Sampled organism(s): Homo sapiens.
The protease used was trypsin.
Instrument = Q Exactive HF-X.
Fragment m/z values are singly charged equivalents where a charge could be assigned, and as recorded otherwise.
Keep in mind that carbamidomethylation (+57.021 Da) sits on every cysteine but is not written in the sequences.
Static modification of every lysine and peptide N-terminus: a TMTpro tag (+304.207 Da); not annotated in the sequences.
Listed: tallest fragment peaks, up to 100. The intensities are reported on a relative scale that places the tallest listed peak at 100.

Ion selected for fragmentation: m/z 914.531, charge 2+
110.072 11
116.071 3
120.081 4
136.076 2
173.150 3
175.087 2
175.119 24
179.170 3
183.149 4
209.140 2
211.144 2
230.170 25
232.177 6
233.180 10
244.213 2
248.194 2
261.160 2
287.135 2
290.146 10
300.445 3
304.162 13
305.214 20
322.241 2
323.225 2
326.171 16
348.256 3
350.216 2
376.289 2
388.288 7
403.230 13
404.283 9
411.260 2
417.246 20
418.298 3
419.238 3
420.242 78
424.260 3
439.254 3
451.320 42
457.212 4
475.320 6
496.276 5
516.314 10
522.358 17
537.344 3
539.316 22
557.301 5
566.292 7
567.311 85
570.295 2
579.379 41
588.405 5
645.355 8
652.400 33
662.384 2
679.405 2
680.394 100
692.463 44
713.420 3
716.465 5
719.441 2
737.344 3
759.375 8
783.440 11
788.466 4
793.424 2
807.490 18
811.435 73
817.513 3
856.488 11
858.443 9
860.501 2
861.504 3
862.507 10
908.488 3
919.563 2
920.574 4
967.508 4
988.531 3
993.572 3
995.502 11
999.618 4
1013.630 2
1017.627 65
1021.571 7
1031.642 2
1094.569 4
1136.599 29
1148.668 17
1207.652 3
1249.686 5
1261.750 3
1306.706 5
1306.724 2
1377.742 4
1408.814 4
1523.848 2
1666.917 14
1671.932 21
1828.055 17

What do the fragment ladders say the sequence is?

For precursor m/z 914.531 and charge 2+: neutral mass 1827.047 Da.

In the y series, reading runs from the C-terminus and begins at water plus a proton (19.018):
y1 451.320: +432.302 = K(+304.21)
y2 522.358: +71.038 = A
y3 579.379: +57.021 = G
y4 692.463: +113.084 = L/I
y5 807.490: +115.027 = D
y6 920.574: +113.084 = L/I
y7 1017.627: +97.053 = P
y8 1148.668: +131.041 = M
y9 1261.750: +113.082 = L/I
y10 1408.814: +147.064 = F
Mass difference, last y ion to MH+: 419.24 = D with the terminal +304.21

b series | from N-terminus | start H+ (1.007):
b1 420.242: +419.235 = D with the terminal +304.21
b2 567.311: +147.069 = F
b3 680.394: +113.083 = L/I
b4 811.435: +131.041 = M
b5 908.488: +97.053 = P
b6 1021.571: +113.083 = L/I
b7 1136.599: +115.028 = D
b8 1249.686: +113.087 = L/I
b9 1306.706: +57.020 = G
b10 1377.742: +71.036 = A
Subtract the last b ion from the whole peptide (MH+, less water): 432.30 = K(+304.21)

Peptide: DFIMPLDLGAK | calculated mass: 1827.046 Da. These steps cannot tell L from I.

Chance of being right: 99%
Labelled peaks: 680.394: b3; 567.311: b2; 420.242: b1; 811.435: b4; 1017.627: y7; 692.463: y4; 451.320: y1; 579.379: y3; 652.400: a3; 1136.599: b7; 539.316: a2; 305.214: whole tag; 807.490: y5; 1148.668: y8; 522.358: y2; 1828.055: p; 326.171: int(PLD); 783.440: a4; 1021.571: b6; 1306.706: b9; 1249.686: b8; 496.276: int(PLDLG); 120.081: imm. F; 183.149: int(PL-CO); 1408.814: y10; 920.574: y6; 999.618: y7-H2O; 457.212: int(MPLD); 1377.742: b10; 439.254: int(PLDL); 1261.750: y9; 908.488: b5; 993.572: a6; 211.144: int(PL); 662.384: b3-H2O; 261.160: int(FI); 793.424: b4-H2O